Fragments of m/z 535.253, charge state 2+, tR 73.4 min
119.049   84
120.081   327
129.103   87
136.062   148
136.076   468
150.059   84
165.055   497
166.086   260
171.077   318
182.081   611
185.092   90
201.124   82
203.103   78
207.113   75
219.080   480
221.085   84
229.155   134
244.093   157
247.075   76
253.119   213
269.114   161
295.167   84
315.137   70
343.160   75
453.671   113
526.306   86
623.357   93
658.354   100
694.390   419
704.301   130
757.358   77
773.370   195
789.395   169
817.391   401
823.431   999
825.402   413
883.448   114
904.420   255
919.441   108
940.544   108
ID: DMEARTISF
Est. probability: 99%
Modifications: none; Calculated mass: 1068.4910 Da; Share of listed intensity explained: 46%; Bonds covered: 6 of 8; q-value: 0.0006; From protein: Probable E3 ubiquitin-protein ligase HERC1 (HERC1, Q15751); Organism: Homo sapiens; Order taken from the database: D1-M2, R5-T6
Ion assignments: y1 +F (166.09), y2 +S (253.12), y5 +RTI (623.36), y6 +A (694.39), y7 +E (823.43), b2 +DM (247.08), b6 (704.30), b7 +I (817.39), b8 +S (904.42), a2 (219.08), a7 (789.40), internal IS (201.12), F immonium (120.08)

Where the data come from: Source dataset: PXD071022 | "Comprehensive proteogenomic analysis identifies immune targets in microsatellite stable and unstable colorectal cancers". Sampled organism(s): Homo sapiens. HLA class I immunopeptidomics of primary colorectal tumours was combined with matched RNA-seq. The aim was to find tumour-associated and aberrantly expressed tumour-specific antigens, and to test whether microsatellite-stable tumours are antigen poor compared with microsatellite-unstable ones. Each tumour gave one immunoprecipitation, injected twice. Peptides analyzed as is, no protease digest. Data acquired on Orbitrap Ascend.